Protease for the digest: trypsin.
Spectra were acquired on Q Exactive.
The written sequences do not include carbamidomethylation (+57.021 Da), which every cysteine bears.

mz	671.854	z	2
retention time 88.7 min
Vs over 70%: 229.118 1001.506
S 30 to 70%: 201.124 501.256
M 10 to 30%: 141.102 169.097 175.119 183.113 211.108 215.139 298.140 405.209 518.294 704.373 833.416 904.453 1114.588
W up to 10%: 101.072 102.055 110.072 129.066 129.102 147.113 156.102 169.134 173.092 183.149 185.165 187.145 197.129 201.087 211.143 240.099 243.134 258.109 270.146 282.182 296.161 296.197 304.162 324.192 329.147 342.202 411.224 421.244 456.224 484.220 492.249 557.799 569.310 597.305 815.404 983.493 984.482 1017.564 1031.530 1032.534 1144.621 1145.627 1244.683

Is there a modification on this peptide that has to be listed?
No, there is none to report.

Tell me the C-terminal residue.
Arginine, i.e. R.

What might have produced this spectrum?
1) EVLPAEWLTER (confident)

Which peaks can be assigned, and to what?
175.12 -> y1; 304.16 -> y2; 405.21 -> y3; 518.29 -> y4; 704.37 -> y5; 833.42 -> y6; 904.45 -> y7; 1001.51 -> y8; 501.26 -> y8^2; 1114.59 -> y9; 557.80 -> y9^2; 229.12 -> b2; 342.20 -> b3; 815.40 -> y6-H2O; 983.49 -> y8-H2O; 984.48 -> y8-NH3; 492.25 -> y8-H2O^2; 211.11 -> b2-H2O; 324.19 -> b3-H2O; 421.24 -> b4-H2O; 102.06 -> a1; 201.12 -> a2; 141.10 -> int. PA-CO; 169.10 -> int. PA; 173.09 -> int. AE-CO; 183.15 -> int. LP-CO; 187.15 -> int. LT-CO; 197.13 -> int. LT-H2O; 201.09 -> int. AE; 211.14 -> int. LP; 215.14 -> int. LT; 282.18 -> int. LPA; 298.14 -> int. PAE; 411.22 -> int. LPAE; 484.22 -> int. PAEW; 597.31 -> int. PAEWL

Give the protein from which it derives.
S-adenosylmethionine synthase (metK, A1B374), residues 212 to 222.

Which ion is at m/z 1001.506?
The peak at m/z 1001.506 is the ion y8, which here means the last 8 residues (PAEWLTER), charge 1+.